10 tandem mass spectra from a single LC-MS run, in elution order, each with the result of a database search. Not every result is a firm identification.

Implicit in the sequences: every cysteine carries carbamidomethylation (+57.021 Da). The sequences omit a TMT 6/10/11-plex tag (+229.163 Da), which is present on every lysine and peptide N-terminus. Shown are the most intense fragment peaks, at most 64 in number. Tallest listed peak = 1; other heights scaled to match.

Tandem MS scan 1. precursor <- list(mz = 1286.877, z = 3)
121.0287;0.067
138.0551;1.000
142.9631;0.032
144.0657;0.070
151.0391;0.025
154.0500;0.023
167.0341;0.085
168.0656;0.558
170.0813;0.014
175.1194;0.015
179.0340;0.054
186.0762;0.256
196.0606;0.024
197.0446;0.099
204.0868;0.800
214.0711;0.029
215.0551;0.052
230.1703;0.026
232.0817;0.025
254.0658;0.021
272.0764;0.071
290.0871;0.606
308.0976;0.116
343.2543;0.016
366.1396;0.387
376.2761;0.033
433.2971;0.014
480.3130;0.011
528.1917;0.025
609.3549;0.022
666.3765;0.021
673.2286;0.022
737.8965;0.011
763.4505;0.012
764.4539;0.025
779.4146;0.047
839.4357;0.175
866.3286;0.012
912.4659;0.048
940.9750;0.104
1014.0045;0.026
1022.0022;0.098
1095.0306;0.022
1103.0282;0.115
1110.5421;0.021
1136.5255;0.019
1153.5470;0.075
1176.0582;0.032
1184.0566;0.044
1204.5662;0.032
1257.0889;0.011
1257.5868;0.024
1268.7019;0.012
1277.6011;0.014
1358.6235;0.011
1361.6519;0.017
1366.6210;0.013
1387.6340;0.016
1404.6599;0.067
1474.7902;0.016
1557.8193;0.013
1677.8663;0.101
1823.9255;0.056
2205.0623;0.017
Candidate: LHEISN(HexNAc4Hex5Fuc1NeuGc2)ETFR as its M+1 isotope (strong)
Bond coverage: 4 of 9
Fragment annotation: HexNAc fragment = 138.0551, HexNAc fragment = 144.0657, HexNAc-2H2O = 168.0656, y1 = 175.1194, HexNAc-H2O = 186.0762, HexNAc = 204.0868, cleaved tag = 230.1703, NeuGc-H2O = 290.0871, NeuGc = 308.0976, b1 = 343.2543, HexHexNAc = 366.1396, b2 = 480.3130, Hex2HexNAc = 528.1917, b3 = 609.3549, Y0++ = 737.8965, Y1++ = 839.4357, Y1+Fuc++ = 912.4659, Y2++ = 940.9750, Y2+Fuc++ = 1014.0045, Y3++ = 1022.0022, Y4++ = 1103.0282, Y5++ = 1184.0566, Y0 = 1474.7902, Y1 = 1677.8663, Y1+Fuc = 1823.9255, Y4 = 2205.0623

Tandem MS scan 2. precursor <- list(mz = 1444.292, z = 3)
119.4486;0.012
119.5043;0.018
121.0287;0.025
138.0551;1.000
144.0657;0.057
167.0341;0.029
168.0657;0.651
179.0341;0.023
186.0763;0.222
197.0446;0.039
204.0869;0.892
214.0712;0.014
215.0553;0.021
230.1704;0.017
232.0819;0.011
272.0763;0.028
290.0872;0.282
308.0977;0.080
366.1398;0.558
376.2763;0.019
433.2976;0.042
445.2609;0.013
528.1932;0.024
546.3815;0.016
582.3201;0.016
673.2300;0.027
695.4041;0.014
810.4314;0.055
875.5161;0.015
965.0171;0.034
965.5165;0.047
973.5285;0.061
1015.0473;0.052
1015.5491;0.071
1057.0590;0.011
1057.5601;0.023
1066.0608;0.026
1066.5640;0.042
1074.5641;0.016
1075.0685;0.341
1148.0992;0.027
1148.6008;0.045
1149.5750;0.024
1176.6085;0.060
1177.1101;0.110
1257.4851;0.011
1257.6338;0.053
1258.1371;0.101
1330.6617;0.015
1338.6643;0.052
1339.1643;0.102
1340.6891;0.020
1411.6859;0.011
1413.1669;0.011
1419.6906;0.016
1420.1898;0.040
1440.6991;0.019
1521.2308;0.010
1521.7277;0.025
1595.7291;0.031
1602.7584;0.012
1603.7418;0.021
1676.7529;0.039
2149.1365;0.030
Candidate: SQHLDN(HexNAc4Hex5Fuc1NeuGc2)FSNQIGK as its M+2 isotope (strong)
Bond coverage: 8 of 12
Fragment annotation: HexNAc fragment = 138.0551, HexNAc fragment = 144.0657, HexNAc-2H2O = 168.0657, HexNAc-H2O = 186.0763, HexNAc = 204.0869, cleaved tag = 230.1704, NeuGc-H2O = 290.0872, NeuGc = 308.0977, HexHexNAc = 366.1398, y1 = 376.2763, y2 = 433.2976, b2 = 445.2609, Hex2HexNAc = 528.1932, y3 = 546.3815, b3 = 582.3201, b4 = 695.4041, b5 = 810.4314, y6 = 875.5161, Y0++ = 973.5285, Y1++ = 1075.0685, Y1+Fuc++ = 1148.0992, Y1+Fuc++ M+1 = 1148.6008, Y2++ = 1176.6085, Y2++ M+1 = 1177.1101, Y3++ = 1257.6338, Y3++ M+1 = 1258.1371, Y4++ = 1338.6643, Y4++ M+1 = 1339.1643, Y5++ = 1419.6906, Y5++ M+1 = 1420.1898, Y1 = 2149.1365

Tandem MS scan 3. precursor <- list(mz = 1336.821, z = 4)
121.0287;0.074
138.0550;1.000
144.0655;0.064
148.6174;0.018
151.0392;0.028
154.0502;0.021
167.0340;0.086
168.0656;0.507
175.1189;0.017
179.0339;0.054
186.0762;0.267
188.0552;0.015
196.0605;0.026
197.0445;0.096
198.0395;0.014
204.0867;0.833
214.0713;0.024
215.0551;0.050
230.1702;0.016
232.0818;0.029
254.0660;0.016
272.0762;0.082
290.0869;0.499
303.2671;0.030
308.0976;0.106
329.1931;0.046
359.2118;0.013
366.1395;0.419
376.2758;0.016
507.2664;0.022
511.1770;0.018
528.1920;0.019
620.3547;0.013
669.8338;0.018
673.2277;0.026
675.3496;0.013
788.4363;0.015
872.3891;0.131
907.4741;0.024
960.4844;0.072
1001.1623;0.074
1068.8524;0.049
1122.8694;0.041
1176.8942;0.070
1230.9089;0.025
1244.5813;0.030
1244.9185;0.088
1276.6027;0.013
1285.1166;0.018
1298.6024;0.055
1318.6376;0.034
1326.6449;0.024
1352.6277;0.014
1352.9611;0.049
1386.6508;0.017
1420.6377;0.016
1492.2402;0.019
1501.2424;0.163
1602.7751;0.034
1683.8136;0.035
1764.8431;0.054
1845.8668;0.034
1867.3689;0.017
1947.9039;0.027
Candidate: ESQTIGDQCVYNSTHLGFQR plus an N-glycan near 2774 Da; its composition is open, taking the precursor as the M+1 isotope peak (strong)
Fragment annotation: HexNAc fragment = 138.0550, HexNAc fragment = 144.0655, HexNAc-2H2O = 168.0656, y1 = 175.1189, HexNAc-H2O = 186.0762, HexNAc = 204.0867, cleaved tag = 230.1702, b1 = 359.2118, HexHexNAc = 366.1395, y4 = 507.2664, Hex2HexNAc = 528.1920, y5 = 620.3547, b4 = 675.3496, b5 = 788.4363, b7 = 960.4844, Y0++ = 1285.1166, Y1++ = 1386.6508

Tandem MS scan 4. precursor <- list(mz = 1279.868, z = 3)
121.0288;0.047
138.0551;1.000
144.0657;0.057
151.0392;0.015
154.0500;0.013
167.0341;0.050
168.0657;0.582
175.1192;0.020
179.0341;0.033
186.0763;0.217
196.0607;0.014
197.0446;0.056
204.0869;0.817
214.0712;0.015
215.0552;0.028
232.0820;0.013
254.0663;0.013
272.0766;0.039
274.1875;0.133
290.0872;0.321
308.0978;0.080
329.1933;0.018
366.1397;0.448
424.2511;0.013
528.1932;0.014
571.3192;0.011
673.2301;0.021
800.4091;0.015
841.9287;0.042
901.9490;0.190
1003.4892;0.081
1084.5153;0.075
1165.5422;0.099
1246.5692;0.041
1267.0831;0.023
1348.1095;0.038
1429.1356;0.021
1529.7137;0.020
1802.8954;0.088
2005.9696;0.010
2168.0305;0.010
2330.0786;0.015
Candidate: GHFYYN(HexNAc4Hex5NeuGc2)ISDVR as its M+1 isotope (strong)
Bond coverage: 4 of 10
Fragment annotation: HexNAc fragment = 138.0551, HexNAc fragment = 144.0657, HexNAc-2H2O = 168.0657, y1 = 175.1192, HexNAc-H2O = 186.0763, HexNAc = 204.0869, y2 = 274.1875, NeuGc-H2O = 290.0872, NeuGc = 308.0978, HexHexNAc = 366.1397, b2 = 424.2511, Hex2HexNAc = 528.1932, b3 = 571.3192, Y0++ = 800.4091, Y1++ = 901.9490, Y2++ = 1003.4892, Y3++ = 1084.5153, Y4++ = 1165.5422, Y5++ = 1246.5692, Y1 = 1802.8954, Y2 = 2005.9696, Y3 = 2168.0305, Y4 = 2330.0786

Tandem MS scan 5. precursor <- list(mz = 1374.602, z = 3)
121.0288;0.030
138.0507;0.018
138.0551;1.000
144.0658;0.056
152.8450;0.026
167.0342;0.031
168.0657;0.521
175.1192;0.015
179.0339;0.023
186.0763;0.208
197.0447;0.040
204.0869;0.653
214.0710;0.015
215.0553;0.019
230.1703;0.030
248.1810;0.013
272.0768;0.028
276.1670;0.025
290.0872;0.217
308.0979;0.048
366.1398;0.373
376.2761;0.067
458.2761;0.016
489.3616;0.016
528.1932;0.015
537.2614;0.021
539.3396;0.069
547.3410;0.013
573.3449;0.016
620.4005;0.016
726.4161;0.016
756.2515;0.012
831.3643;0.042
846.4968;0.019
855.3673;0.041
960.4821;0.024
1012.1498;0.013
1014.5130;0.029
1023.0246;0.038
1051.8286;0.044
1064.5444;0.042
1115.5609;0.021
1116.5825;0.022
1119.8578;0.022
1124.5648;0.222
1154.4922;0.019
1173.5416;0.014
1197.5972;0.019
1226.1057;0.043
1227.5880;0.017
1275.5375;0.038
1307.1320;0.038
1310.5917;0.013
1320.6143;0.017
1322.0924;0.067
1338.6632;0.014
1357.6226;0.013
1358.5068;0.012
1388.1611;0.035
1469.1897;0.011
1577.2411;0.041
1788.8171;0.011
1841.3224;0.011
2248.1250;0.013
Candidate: LTEFTHN(HexNAc4Hex5Fuc1NeuGc1)STMDYK as its M+1 isotope (strong)
Bond coverage: 3 of 12
Fragment annotation: HexNAc fragment = 138.0551, HexNAc fragment = 144.0658, HexNAc-2H2O = 168.0657, HexNAc-H2O = 186.0763, HexNAc = 204.0869, cleaved tag = 230.1703, NeuGc-H2O = 290.0872, NeuGc = 308.0979, HexHexNAc = 366.1398, y1 = 376.2761, Hex2HexNAc = 528.1932, y2 = 539.3396, b3 = 573.3449, Y0++ = 1023.0246, Y1++ = 1124.5648, Y1+Fuc++ = 1197.5972, Y2++ = 1226.1057, Y3++ = 1307.1320, Y4++ = 1388.1611, Y5++ = 1469.1897, Y1 = 2248.1250

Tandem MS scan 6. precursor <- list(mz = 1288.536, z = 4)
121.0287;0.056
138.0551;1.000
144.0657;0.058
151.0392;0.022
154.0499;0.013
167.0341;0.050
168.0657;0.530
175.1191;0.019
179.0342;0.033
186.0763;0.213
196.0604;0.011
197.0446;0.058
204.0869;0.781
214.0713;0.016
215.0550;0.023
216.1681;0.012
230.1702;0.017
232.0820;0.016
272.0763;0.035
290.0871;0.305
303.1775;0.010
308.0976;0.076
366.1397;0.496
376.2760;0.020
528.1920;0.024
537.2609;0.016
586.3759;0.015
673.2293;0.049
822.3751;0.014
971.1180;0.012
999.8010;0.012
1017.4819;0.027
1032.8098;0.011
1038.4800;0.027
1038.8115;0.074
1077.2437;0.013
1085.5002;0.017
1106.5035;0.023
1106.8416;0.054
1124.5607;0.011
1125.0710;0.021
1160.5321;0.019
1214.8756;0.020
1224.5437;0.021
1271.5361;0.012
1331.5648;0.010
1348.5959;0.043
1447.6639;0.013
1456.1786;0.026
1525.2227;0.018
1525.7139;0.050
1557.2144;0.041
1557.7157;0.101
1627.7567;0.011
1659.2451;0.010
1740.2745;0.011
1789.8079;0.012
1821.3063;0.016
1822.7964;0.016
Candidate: no confident match

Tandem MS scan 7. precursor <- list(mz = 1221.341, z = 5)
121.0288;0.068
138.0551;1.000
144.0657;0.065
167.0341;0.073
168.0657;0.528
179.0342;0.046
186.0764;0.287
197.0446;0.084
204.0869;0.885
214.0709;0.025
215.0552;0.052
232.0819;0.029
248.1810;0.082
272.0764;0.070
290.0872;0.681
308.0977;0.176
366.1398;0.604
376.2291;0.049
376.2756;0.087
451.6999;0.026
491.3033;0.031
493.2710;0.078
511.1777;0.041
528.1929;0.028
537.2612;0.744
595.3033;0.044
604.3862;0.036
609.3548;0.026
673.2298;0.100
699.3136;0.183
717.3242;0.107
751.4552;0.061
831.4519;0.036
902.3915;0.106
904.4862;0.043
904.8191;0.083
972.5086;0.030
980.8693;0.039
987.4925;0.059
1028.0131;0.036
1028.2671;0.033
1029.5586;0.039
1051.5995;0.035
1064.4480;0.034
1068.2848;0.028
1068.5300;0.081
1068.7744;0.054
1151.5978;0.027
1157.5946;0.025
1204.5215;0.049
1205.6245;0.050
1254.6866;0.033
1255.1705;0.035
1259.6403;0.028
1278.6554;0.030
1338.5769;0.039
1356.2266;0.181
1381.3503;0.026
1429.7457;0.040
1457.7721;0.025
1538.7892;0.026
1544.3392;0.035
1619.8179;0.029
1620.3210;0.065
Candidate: ELHHLQEQNVSNVFLDK carrying about 3592 Da of N-glycan of unsettled composition, taking the precursor as the M+2 isotope peak (strong)
Fragment annotation: HexNAc fragment = 138.0551, HexNAc fragment = 144.0657, HexNAc-2H2O = 168.0657, HexNAc-H2O = 186.0764, HexNAc = 204.0869, HexHexNAc = 366.1398, y4++ = 376.2291, y1 = 376.2756, y2 = 491.3033, Hex2HexNAc = 528.1929, y3 = 604.3862, b3 = 609.3548, y4 = 751.4552, Y1+++ = 904.4862, Y1+++ M+1 = 904.8191, y7 = 1051.5995, Y0++ = 1254.6866, Y1++ = 1356.2266, b10 = 1457.7721, Y3++ = 1538.7892, Y4++ = 1619.8179, Y4++ M+1 = 1620.3210

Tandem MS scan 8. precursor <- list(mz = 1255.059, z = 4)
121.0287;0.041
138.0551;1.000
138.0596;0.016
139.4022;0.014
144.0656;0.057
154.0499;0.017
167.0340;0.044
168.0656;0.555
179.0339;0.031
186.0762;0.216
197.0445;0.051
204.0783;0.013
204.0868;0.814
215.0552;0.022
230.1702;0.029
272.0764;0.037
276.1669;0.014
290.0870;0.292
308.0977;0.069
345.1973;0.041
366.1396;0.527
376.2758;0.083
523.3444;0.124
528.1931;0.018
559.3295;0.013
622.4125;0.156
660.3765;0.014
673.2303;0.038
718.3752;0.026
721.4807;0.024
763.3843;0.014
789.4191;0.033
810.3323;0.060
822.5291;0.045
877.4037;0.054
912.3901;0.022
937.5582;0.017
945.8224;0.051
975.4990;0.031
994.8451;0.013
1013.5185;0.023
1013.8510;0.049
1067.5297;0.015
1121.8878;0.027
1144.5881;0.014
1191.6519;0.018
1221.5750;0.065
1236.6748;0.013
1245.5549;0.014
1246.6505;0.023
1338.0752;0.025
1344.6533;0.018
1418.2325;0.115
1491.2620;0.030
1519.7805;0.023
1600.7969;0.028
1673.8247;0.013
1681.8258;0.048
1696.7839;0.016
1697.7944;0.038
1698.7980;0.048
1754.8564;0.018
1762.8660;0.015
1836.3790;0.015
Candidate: DYRPSAGN(HexNAc4Hex5Fuc1NeuGc2)NSLYQDTVVFK as its M+2 isotope (strong)
Bond coverage: 7 of 18
Fragment annotation: HexNAc fragment = 138.0551, HexNAc fragment = 144.0656, HexNAc-2H2O = 168.0656, HexNAc-H2O = 186.0762, HexNAc = 204.0868, cleaved tag = 230.1702, NeuGc-H2O = 290.0870, NeuGc = 308.0977, b1 = 345.1973, HexHexNAc = 366.1396, y1 = 376.2758, y2 = 523.3444, Hex2HexNAc = 528.1931, y3 = 622.4125, y4 = 721.4807, y5 = 822.5291, y6 = 937.5582, Y1+++ = 945.8224, Y2+++ = 1013.5185, Y2+++ M+1 = 1013.8510, Y3+++ = 1067.5297, y18++ = 1144.5881, Y1++ = 1418.2325, Y1+Fuc++ = 1491.2620, Y2++ = 1519.7805, Y3++ = 1600.7969, Y4++ = 1681.8258, Y5++ = 1762.8660

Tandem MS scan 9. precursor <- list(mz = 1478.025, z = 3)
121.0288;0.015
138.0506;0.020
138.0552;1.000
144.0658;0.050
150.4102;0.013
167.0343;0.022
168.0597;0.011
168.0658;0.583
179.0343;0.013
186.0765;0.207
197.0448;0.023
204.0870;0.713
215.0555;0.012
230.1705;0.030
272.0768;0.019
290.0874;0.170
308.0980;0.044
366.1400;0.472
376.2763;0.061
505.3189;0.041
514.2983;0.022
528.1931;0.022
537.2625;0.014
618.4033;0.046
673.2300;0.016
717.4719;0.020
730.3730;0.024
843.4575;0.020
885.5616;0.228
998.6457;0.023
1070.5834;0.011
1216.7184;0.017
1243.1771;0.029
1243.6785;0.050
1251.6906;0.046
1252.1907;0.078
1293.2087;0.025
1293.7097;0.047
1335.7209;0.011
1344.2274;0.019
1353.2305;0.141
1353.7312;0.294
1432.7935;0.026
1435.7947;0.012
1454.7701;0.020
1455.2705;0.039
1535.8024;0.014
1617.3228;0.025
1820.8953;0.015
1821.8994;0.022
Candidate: FHSELNISESMIPAVIEQYLR plus an N-glycan near 1727 Da; its composition is open (strong)
Fragment annotation: HexNAc fragment = 138.0552, HexNAc fragment = 144.0658, HexNAc-2H2O = 168.0658, HexNAc-H2O = 186.0765, HexNAc = 204.0870, cleaved tag = 230.1705, NeuGc-H2O = 290.0874, NeuGc = 308.0980, HexHexNAc = 366.1400, b2 = 514.2983, Hex2HexNAc = 528.1931, b4 = 730.3730, b5 = 843.4575, b7 = 1070.5834, Y0++ = 1353.2305, Y0++ M+1 = 1353.7312, Y1++ = 1454.7701, Y1++ M+1 = 1455.2705

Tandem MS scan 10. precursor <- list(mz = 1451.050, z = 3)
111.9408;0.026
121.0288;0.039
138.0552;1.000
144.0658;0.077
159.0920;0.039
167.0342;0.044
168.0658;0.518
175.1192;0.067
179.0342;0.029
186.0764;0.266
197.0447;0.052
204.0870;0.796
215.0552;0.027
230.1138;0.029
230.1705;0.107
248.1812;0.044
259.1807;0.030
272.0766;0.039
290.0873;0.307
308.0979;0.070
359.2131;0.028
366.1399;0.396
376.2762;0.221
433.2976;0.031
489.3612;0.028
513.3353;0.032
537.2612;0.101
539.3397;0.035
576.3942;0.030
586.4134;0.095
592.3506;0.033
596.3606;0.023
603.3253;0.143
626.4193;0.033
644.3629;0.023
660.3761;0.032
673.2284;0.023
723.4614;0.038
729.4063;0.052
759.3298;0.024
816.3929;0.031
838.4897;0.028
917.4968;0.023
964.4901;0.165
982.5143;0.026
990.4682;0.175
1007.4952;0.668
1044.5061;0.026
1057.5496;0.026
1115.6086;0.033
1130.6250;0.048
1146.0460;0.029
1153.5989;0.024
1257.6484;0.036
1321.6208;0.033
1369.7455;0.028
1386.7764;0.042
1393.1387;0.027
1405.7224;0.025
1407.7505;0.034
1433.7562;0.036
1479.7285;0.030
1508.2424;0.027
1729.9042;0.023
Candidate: unassigned

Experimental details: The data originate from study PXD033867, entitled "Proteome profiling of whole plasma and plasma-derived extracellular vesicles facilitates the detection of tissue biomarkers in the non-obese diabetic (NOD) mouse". Organism of origin: Mus musculus. Plasma from pre-diabetic NOD mice (a type 1 diabetes model) was profiled as whole depleted plasma and as plasma-derived extracellular vesicle fractions. The aim was to test whether parallel analysis increases proteome depth and helps find tissue-enriched proteins. Plasma depleted of albumin, transferrin and IgG, TMT 10-plex labelled, peptides fractionated by HiRIEF (IPG 3-10), then LC-MS/MS on Q Exactive HF. Experimental condition: strain: NOD; fraction: HiRIEF fraction 01. The enzyme used for digestion was trypsin. Recorded with HCD fragmentation (instrument: Q Exactive HF).